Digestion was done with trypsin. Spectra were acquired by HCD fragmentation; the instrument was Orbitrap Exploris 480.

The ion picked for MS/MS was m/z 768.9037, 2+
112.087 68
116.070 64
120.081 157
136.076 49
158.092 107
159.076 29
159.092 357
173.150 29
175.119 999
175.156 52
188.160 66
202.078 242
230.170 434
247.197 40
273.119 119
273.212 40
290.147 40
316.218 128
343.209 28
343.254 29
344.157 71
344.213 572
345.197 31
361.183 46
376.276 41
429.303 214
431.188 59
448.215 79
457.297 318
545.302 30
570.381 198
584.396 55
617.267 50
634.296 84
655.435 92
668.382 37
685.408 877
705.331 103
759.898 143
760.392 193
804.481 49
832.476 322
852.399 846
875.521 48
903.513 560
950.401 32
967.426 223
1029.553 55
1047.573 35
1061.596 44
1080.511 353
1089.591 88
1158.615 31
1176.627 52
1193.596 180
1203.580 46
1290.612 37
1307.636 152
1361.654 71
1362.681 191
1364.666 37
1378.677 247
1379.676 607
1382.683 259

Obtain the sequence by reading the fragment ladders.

Precursor m/z = 768.9037, charge = 2+, neutral mass = 1535.793 Da.

Reading the y ions from the C-terminus, with water plus a proton (19.018) as the start:
y1 175.119: +156.101 = R
y2 290.147: +115.028 = D
y3 361.183: +71.036 = A
y4 448.215: +87.032 = S
y5 634.296: +186.081 = W
y6 705.331: +71.035 = A
y7 852.399: +147.068 = F
y8 967.426: +115.027 = D
y9 1080.511: +113.085 = L/I
y10 1193.596: +113.085 = L/I
Taking the last y ion from MH+ leaves 343.20 = N with the terminal +229.16

b series, read from the N-terminus, beginning at a proton (1.007):
b1 344.213: +343.206 = N with the terminal +229.16
b2 457.297: +113.084 = L/I
b3 570.381: +113.084 = L/I
b4 685.408: +115.027 = D
b5 832.476: +147.068 = F
b6 903.513: +71.037 = A
b7 1089.591: +186.078 = W
b8 1176.627: +87.036 = S
b10 1362.681: +186.054 = tentatively A + D, or E + G, order unknown
The gap from the last b ion to the whole peptide (MH+, less water) is 156.11, which corresponds to R

The match is (+229.16)-NILDFAWSADR (calculated mass 1535.794 Da). Note that the steps do not separate L from I.

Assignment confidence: 0.99
Interpreted peaks:
m/z 112.09: imm. R-NH3
m/z 120.08: imm. F
m/z 158.09: y1-NH3
m/z 159.08: internal SA
m/z 159.09: imm. W
m/z 175.12: y1
m/z 230.17: tag ion
m/z 273.12: y2-NH3
m/z 290.15: y2
m/z 316.22: a1
m/z 344.16: y3-NH3
m/z 344.21: b1
m/z 361.18: y3
m/z 429.30: a2
m/z 431.19: y4-NH3
m/z 448.22: y4
m/z 457.30: b2
m/z 570.38: b3
m/z 617.27: y5-NH3
m/z 634.30: y5
m/z 668.38: b4-NH3
m/z 685.41: b4
m/z 705.33: y6
m/z 759.90: precursor-H2O²⁺
m/z 760.39: precursor-NH3²⁺
m/z 804.48: a5
m/z 832.48: b5
m/z 852.40: y7
m/z 875.52: a6
m/z 903.51: b6
m/z 950.40: y8-NH3
m/z 967.43: y8
m/z 1061.60: a7
m/z 1080.51: y9
m/z 1089.59: b7
m/z 1158.62: b8-H2O
m/z 1176.63: b8
m/z 1193.60: y10
m/z 1362.68: b10